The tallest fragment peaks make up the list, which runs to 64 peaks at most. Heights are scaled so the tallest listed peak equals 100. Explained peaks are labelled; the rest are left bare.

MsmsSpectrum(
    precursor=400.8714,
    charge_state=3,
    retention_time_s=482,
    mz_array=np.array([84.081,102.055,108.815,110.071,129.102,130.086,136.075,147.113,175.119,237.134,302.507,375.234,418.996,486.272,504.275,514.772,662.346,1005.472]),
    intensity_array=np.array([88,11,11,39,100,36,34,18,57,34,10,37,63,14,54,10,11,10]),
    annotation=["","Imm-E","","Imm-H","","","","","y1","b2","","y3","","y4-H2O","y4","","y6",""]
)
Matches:
1) VHNTSSAETVR: high, 99%
Chemical formula: C48H81N17O19 | Precursor mass error: +2.4 ppm | Intensity explained: 40% | Observed mass: 1199.592 Da | Stretches of unproven order: V1-H2, N3-S5, S6-A7, T9-V10

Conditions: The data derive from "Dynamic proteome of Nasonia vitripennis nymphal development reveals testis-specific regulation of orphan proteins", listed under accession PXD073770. Species: Nasonia vitripennis. Proteins were cut into peptides with trypsin. The spectra were recorded on Q Exactive HF.